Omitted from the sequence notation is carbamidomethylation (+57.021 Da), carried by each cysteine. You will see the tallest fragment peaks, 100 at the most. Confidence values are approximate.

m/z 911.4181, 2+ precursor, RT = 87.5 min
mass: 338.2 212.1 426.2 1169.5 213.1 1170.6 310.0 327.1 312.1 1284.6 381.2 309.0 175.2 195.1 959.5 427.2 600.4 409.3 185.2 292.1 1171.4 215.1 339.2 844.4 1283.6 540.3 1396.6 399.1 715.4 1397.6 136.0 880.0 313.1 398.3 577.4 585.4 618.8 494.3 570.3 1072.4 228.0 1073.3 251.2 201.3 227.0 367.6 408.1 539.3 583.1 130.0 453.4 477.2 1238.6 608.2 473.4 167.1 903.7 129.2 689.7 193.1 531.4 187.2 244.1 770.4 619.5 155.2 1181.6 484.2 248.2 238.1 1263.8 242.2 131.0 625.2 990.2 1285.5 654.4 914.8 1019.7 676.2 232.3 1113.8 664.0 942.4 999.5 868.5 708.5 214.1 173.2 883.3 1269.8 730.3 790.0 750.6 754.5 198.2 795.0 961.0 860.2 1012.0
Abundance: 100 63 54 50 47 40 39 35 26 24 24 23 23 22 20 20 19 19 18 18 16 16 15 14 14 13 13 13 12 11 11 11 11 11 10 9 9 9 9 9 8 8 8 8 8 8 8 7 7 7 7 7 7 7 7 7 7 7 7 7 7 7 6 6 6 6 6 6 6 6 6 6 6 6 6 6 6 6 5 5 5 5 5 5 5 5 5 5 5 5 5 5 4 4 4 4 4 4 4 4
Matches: {"NPDVINPLDEDFDYR": "high, 99%"}
Molecular formula: C80H116N20O29 | Monoisotopic mass: 1820.8217 Da | Error: -0.0 ppm | Share of listed intensity explained: 50% | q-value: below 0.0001 | Source protein: Catalase-peroxidase 1 (katG1, A0R609) | Observed mass: 1820.822 Da
Ion assignments: 175.2 (y1) | 338.2 (y2) | 600.4 (y4) | 715.4 (y5) | 844.4 (y6) | 959.5 (y7) | 1072.4 (y8) | 1169.5 (y9) | 585.4 (y9^2) | 1283.6 (y10) | 1396.6 (y11) | 212.1 (b2) | 327.1 (b3) | 426.2 (b4) | 539.3 (b5) | 942.4 (y7-NH3) | 195.1 (b2-NH3) | 309.0 (b3-H2O) | 310.0 (b3-NH3) | 408.1 (b4-H2O) | 409.3 (b4-NH3) | 136.0 (Imm-Y) | 427.2 (b4 isotope) | 1170.6 (y9 isotope) | 1397.6 (y11 isotope)

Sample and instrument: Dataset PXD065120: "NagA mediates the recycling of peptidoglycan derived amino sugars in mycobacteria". The sample under study is from Mycolicibacterium smegmatis. Sample conditions: material: whole cells; medium: Middlebrook 7H9; time: mid-exponential phase (OD600 0.8); genotype: nagA deletion mutant. Proteins were cut into peptides with trypsin. MS used: Orbitrap Fusion. Fragment masses are of low resolution, good to about 0.5 m/z.